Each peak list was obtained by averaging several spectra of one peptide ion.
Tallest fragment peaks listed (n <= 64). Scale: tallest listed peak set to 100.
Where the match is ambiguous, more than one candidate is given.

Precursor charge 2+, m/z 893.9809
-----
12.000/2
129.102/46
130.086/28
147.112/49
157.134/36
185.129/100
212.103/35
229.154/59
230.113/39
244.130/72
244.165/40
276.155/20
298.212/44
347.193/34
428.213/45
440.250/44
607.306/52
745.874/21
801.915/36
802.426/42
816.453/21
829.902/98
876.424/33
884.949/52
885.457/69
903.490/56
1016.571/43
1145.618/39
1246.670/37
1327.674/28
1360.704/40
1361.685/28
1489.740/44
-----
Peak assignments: y_1 147.112, y_2 276.155, y_3 347.193, y_7 816.453, y_8 903.490, y_9 1016.571, y_10 1145.618, y_11 1246.670, y_12 1360.704, y_13 1489.740, y_14++ 801.915, b_2 185.129, b_3 298.212, b_12 1327.674, y_1-H2O 129.102, y_1-NH3 130.086, a_2 157.134, precursor-NH3++ 885.457, y_14++ isotope 802.426
Putative peptide: ALLENTELSAREIAEK
Reliability: almost certain
Other candidates: none found
PTMs: none; Share of listed intensity explained: 57%; Backbone bonds with an ion: 12 of 15; Protein: ATP-dependent protease subunit HslV (hslV, P0A7B8); Position in protein: 136-151; Taxon: Escherichia coli

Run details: This one is from Escherichia coli. Frag. method: HCD.